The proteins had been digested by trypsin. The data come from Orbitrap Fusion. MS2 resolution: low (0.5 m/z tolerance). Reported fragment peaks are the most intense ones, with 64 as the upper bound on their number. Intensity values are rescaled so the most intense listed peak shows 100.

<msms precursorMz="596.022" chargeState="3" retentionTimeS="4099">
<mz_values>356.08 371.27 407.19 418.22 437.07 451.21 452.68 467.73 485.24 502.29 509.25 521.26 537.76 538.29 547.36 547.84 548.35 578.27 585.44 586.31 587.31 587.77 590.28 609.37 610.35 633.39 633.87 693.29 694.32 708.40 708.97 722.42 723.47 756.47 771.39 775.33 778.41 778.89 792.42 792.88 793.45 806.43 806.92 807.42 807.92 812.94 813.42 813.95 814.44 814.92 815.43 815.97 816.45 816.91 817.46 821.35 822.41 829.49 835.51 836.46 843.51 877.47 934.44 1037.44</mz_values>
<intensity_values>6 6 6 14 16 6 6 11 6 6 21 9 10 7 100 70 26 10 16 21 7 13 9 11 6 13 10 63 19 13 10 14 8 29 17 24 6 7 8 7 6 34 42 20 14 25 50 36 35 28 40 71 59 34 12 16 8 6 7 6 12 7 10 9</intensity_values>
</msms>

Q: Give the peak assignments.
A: [(371.27, "y3"), (467.73, "b6++"), (509.25, "y4-H2O"), (521.26, "b2"), (547.36, "y9++"), (578.27, "b3"), (590.28, "parent-H2O+++"), (609.37, "y5-NH3"), (633.39, "y11++"), (693.29, "b4"), (694.32, "b4 isotope"), (708.40, "b10++"), (806.92, "b12++"), (821.35, "b5"), (822.41, "b5 isotope"), (835.51, "y7-NH3"), (934.44, "b6")]

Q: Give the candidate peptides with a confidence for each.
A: (tmtpro)-SEGDQLLIVRPVR (confident, 99%)

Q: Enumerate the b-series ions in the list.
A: b2, b3, b4, b5, b6, b10 and b12.

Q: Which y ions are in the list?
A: y3, y9 and y11.

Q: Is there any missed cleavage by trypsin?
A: The peptide contains none.

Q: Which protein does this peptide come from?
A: V-set and immunoglobulin domain containing 10 like (VSIG10L, F7DFE6), residues 422 to 434.